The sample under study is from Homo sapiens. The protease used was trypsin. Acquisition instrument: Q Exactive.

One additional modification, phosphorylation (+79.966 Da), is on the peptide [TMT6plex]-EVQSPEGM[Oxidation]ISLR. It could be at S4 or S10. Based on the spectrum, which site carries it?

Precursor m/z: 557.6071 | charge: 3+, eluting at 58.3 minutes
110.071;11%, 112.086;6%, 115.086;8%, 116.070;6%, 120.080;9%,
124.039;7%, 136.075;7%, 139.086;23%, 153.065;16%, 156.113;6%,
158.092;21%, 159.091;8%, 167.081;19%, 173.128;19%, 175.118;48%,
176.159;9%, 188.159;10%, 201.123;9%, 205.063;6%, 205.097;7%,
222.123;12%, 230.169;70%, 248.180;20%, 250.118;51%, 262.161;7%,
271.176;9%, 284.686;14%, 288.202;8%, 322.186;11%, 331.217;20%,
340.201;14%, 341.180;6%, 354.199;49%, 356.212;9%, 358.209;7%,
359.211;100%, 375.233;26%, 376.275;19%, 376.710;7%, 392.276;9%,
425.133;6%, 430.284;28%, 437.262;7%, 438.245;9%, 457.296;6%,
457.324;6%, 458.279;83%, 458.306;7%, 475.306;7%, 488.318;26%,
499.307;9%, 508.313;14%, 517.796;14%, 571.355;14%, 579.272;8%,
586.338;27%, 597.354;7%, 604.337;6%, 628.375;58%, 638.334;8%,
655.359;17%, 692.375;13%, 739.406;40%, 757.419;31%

The site is S4: [TMT6plex]-EVQS[Phospho]PEGM[Oxidation]ISLR. Take y3 at 375.233, y4 at 488.318 and y6 at 692.375: this evidence fits S4 and not S10.

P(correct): 0.99
Fragment assignments: [(112.09, "imm. R-NH3"), (158.09, "y1-NH3"), (175.12, "y1"), (230.17, "cleaved tag"), (271.18, "y2-NH3"), (288.20, "y2"), (331.22, "a1"), (358.21, "y3-NH3"), (359.21, "b1"), (375.23, "y3"), (430.28, "a2"), (458.28, "b2"), (488.32, "y4"), (571.36, "y5-CH4SO"), (586.34, "b3"), (628.38, "y6-CH4SO"), (655.36, "b4-H3PO4"), (692.38, "y6"), (757.42, "y7-CH4SO")]